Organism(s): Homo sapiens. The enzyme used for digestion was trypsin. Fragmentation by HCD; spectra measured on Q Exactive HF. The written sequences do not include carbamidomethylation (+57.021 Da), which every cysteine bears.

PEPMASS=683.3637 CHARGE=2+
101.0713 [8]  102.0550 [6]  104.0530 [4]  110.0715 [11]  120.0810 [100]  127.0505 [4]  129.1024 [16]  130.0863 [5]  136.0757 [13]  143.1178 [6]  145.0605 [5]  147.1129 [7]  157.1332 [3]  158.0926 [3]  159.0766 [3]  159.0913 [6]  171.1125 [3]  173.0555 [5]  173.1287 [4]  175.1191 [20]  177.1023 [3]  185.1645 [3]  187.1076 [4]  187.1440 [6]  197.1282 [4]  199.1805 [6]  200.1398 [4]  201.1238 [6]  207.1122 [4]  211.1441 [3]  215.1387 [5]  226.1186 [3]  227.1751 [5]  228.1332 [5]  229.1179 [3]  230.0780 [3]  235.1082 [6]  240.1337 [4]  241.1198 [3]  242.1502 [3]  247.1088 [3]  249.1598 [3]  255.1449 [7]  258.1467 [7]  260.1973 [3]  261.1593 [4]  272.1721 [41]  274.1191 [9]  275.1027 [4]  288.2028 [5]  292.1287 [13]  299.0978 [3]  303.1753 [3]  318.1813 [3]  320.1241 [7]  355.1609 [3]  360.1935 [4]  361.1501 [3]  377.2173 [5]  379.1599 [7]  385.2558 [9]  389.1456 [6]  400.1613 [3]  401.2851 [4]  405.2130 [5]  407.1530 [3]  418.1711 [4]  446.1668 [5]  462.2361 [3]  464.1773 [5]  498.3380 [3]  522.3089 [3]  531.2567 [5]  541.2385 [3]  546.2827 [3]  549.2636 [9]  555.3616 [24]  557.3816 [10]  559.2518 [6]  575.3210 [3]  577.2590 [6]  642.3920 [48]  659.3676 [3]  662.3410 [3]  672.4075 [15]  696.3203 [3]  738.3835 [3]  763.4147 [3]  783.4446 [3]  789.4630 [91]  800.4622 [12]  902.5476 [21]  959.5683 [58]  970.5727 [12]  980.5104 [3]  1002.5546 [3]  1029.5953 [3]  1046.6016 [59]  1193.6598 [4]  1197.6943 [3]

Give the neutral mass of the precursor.
The m/z less the proton mass (1.00728), all multiplied by 2, is 1364.713 Da.

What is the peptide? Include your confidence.
N[Deamidated]GFSGLFSGLIPR (prob. 99%)

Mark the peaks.
120.0810: imm F, 143.1178: internal-GL-CO, 145.0605: a2, 158.0926: y1-NH3, 171.1125: internal-GL, 173.0555: b2, 175.1191: y1, 199.1805: internal-LI-CO, 207.1122: internal-FS-CO, 211.1441: internal-IP, 227.1751: internal-LI, 235.1082: internal-FS, 240.1337: internal-SGL-H2O, 255.1449: y2-NH3, 258.1467: internal-SGL, 261.1593: internal-LF, 272.1721: y2, 292.1287: a3, 318.1813: internal-GLF, 320.1241: b3, 379.1599: a4, 385.2558: y3, 389.1456: b4-H2O, 405.2130: internal-FSGL, 407.1530: b4, 446.1668: b5-H2O, 464.1773: b5, 498.3380: y4, 549.2636: a6, 555.3616: y5, 559.2518: b6-H2O, 577.2590: b6, 642.3920: y6, 789.4630: y7, 902.5476: y8, 959.5683: y9, 1046.6016: y10, 1193.6598: y11

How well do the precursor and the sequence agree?
+2.9 ppm, based on a calculated m/z of 683.3617.